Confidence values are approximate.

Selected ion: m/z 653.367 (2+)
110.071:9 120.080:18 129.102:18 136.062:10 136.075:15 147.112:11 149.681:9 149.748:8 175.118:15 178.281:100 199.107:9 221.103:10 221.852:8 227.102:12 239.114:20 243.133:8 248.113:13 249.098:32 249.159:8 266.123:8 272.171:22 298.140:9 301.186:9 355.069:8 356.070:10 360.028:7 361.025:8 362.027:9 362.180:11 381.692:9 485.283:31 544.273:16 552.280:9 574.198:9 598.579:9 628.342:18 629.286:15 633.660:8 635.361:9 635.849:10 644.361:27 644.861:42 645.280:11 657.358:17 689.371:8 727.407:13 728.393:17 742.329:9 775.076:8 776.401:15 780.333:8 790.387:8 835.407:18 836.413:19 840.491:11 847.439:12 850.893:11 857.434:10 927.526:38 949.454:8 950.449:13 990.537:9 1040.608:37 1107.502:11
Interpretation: QHLSLVNLEPR
Match confidence: high
Close rivals: -
Mods: none; Molecular formula: C57H96N18O17; Monoisotopic mass: 1304.7201 Da; Intensity explained: 31%; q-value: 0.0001; Protein: Leucine-rich repeat transmembrane protein FLRT2 (FLRT2, O43155)
Ion assignments: precursor-H2O^2+ iso1 644.861, y8 927.526, y9 1040.608, b2-NH3 249.098, precursor-H2O^2+ 644.361, y2 272.171, y5 628.342, y1 175.118, y6 727.407, b2-H2O 248.113, b3-NH3 362.180, y7 840.491, Imm-H 110.071, b2 266.123

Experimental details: The origin of the sample is Homo sapiens. Cleavage enzyme: trypsin. Fragmentation: HCD; instrument: Orbitrap Fusion Lumos.